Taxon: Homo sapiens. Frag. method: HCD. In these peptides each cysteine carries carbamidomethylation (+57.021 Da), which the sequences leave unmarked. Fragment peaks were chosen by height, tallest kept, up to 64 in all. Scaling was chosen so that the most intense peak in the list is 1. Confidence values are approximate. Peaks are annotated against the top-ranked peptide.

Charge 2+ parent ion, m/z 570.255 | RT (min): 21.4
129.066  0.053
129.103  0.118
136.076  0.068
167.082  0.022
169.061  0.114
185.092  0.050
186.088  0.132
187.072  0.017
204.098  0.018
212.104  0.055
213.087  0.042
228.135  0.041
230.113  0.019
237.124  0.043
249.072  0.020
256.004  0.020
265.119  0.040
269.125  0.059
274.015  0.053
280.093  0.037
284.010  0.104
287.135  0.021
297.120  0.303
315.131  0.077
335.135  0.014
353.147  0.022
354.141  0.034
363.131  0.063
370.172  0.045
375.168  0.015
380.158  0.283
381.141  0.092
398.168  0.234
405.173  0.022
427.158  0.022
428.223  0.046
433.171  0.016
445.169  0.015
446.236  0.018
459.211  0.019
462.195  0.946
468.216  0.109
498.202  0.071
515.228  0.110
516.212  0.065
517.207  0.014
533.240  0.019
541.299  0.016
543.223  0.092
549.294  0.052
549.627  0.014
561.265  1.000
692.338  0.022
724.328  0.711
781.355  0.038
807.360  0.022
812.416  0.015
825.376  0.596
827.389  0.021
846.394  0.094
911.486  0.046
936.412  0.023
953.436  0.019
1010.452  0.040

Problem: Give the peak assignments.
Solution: 136.076 imm. Y, 169.061 b2-H2O, 186.088 int. GQ, 187.072 b2, 212.104 int. QT-H2O, 230.113 int. QT, 237.124 int. TY-CO, 249.072 y2, 265.119 int. TY, 287.135 a3, 297.120 b3-H2O, 315.131 b3, 398.168 b4-H2O, 405.173 y3, 428.223 int. VGRD, 445.169 y4-NH3, 462.195 y4, 468.216 y8-H2O++, 561.265 y5, 724.328 y6, 807.360 y7-H2O, 825.376 y7, 936.412 y8-NH3, 953.436 y8, 1010.452 y9

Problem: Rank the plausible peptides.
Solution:
1) EGQTYVGRDD (0.99)

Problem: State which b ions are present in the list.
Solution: b2 and b3.